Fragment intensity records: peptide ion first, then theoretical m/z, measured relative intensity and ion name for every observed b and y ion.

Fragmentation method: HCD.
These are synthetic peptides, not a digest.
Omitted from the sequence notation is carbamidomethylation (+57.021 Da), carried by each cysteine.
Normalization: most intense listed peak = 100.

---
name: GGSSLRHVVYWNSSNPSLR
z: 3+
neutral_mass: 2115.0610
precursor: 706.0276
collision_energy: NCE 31
mz_array: [175.119, 202.082, 348.183, 397.717, 447.251, 472.288, 528.783, 558.299, 586.331, 621.823, 673.363, 678.844, 695.358, 722.360, 760.395, 794.427, 857.942, 871.424, 874.438, 893.495, 958.000, 1056.558, 1060.517, 1223.580, 1242.638, 1322.649]
intensity_array: [27, 6, 34, 81, 98, 42, 41, 16, 22, 14, 38, 22, 48, 10, 71, 31, 4, 10, 100, 52, 3, 32, 46, 43, 7, 7]
ion: ["y1+", "b3+", "b7++", "b8++", "b9++", "y4+", "b10++", "b6+", "y5+", "b11++", "y6+", "b12++", "b7+", "b13++", "y7+", "b8+", "y14++", "b16++", "y8+", "b9+", "y16++", "b10+", "y9+", "y10+", "b11+", "y11+"]

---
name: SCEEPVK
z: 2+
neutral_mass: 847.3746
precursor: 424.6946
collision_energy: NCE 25
mz_array: [147.113, 246.181, 248.070, 343.234, 377.113, 381.179, 472.277, 506.155, 601.319, 603.208, 702.276, 761.350]
intensity_array: [20, 3, 38, 33, 7, 42, 14, 8, 100, 3, 4, 17]
ion: ["y1+", "y2+", "b2+", "y3+", "b3+", "y6++", "y4+", "b4+", "y5+", "b5+", "b6+", "y6+"]

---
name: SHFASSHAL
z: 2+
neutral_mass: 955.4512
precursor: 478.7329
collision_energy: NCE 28
mz_array: [132.102, 203.139, 225.098, 340.198, 372.167, 377.667, 413.186, 427.230, 435.217, 443.204, 514.262, 530.236, 585.299, 617.268, 732.367, 754.327, 825.364, 869.426]
intensity_array: [3, 8, 100, 10, 25, 67, 33, 5, 18, 5, 9, 13, 23, 8, 65, 4, 1, 1]
ion: ["y1+", "y2+", "b2+", "y3+", "b3+", "b7++", "b8++", "y4+", "y8++", "b4+", "y5+", "b5+", "y6+", "b6+", "y7+", "b7+", "b8+", "y8+"]

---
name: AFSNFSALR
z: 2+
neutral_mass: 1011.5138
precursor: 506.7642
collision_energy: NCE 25
mz_array: [175.119, 219.113, 288.203, 306.145, 359.240, 397.711, 420.188, 446.272, 471.246, 567.256, 593.341, 707.383, 794.416, 941.484]
intensity_array: [5, 36, 4, 8, 9, 4, 5, 36, 16, 3, 39, 27, 100, 2]
ion: ["y1+", "b2+", "y2+", "b3+", "y3+", "y7++", "b4+", "y4+", "y8++", "b5+", "y5+", "y6+", "y7+", "y8+"]

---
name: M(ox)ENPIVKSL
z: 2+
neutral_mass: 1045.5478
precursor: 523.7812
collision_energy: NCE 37
mz_array: [132.102, 219.134, 277.085, 328.721, 347.229, 391.128, 446.297, 488.181, 559.381, 601.265, 656.434, 700.333, 770.477, 899.520]
intensity_array: [24, 44, 92, 11, 100, 81, 40, 12, 8, 16, 50, 7, 7, 2]
ion: ["y1+", "y2+", "b2+", "y6++", "y3+", "b3+", "y4+", "b4+", "y5+", "b5+", "y6+", "b6+", "y7+", "y8+"]

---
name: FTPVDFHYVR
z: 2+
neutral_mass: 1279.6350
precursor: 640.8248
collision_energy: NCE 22
mz_array: [175.119, 249.123, 274.187, 346.176, 361.193, 418.706, 437.251, 445.245, 468.240, 516.767, 560.271, 567.291, 574.310, 707.340, 721.378, 836.405, 844.399, 935.473, 1007.462, 1032.526, 1106.531, 1133.574]
intensity_array: [1, 8, 1, 1, 1, 1, 1, 1, 1, 100, 1, 5, 1, 1, 2, 4, 1, 1, 1, 14, 1, 1]
ion: ["y1+", "b2+", "y2+", "b3+", "y5++", "y6++", "y3+", "b4+", "y7++", "y8++", "b5+", "y9++", "y4+", "b6+", "y5+", "y6+", "b7+", "y7+", "b8+", "y8+", "b9+", "y9+"]

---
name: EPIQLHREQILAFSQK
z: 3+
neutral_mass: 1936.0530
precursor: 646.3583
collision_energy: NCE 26
mz_array: [147.113, 275.171, 340.187, 362.203, 468.245, 509.272, 566.299, 580.309, 610.343, 622.841, 678.873, 679.383, 693.393, 714.902, 718.388, 735.415, 788.436, 799.444, 806.477, 831.952, 855.986, 895.981, 934.536, 1063.578]
intensity_array: [25, 4, 2, 9, 3, 7, 4, 19, 54, 11, 100, 56, 33, 6, 3, 60, 7, 49, 10, 7, 26, 11, 3, 8]
ion: ["y1+", "y2+", "b3+", "y3+", "b4+", "y4+", "b9++", "y5+", "y10++", "b10++", "y11++", "b11++", "y6+", "b12++", "b6+", "y12++", "b13++", "y13++", "y7+", "b14++", "y14++", "b15++", "y8+", "y9+"]

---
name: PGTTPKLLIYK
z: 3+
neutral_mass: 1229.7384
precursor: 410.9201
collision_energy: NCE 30
mz_array: [147.113, 155.081, 256.129, 291.666, 310.176, 348.208, 357.177, 404.750, 423.260, 437.792, 454.230, 488.315, 536.344, 567.350, 582.325, 649.428, 695.409, 777.523, 808.493, 874.576, 921.577]
intensity_array: [82, 43, 12, 7, 100, 27, 40, 16, 38, 31, 5, 10, 48, 43, 21, 42, 9, 12, 18, 31, 11]
ion: ["y1+", "b2+", "b3+", "b6++", "y2+", "b7++", "b4+", "b8++", "y3+", "y7++", "b5+", "y8++", "y4+", "y10++", "b6+", "y5+", "b7+", "y6+", "b8+", "y7+", "b9+"]